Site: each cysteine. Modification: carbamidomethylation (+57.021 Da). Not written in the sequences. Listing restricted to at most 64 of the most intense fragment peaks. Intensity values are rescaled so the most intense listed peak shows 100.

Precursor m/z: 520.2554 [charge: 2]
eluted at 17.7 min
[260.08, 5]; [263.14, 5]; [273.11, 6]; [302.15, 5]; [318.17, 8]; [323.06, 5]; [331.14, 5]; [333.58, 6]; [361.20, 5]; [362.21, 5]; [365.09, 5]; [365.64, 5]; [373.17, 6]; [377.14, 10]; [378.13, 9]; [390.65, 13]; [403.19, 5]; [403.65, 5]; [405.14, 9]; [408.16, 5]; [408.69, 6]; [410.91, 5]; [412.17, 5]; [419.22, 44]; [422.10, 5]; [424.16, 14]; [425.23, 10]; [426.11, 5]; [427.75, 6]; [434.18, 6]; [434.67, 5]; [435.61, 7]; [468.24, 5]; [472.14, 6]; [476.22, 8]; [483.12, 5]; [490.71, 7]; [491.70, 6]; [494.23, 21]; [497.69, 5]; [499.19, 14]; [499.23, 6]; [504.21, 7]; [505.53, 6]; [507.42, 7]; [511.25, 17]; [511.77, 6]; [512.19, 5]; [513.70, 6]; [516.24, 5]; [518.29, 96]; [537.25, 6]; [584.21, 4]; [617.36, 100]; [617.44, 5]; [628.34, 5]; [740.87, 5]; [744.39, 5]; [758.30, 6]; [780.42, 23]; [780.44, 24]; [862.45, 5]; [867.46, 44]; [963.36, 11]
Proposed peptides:
1. GDSYVVTGNK | 0.99
Mods: none; Cleavages seen: 6 of 9; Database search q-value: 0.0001; Protein: Acyl-CoA dehydrogenase (CCNA_03184, A0A0H3CAZ0); Residues: 317-326; Organism: Caulobacter vibrioides; Residues whose order the peaks leave open: G1-D2, G8-K10
Fragment annotation:
- 318.17: y3
- 419.22: y4
- 518.29: y5
- 617.36: y6
- 780.42: y7
- 867.46: y8
- 260.08: b3
- 425.23: y8-H2O^2
- 405.14: b4-H2O
- 504.21: b5-H2O
- 511.25: prec-H2O^2
- 263.14: int. YV
- 273.11: int. TGN
- 362.21: int. YVV

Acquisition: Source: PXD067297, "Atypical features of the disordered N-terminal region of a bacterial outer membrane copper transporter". Taxon: Caulobacter vibrioides NA1000. Sample conditions: strain: NA1000; medium: PYE. The protease used was trypsin. Instrument for these spectra: timsTOF Pro.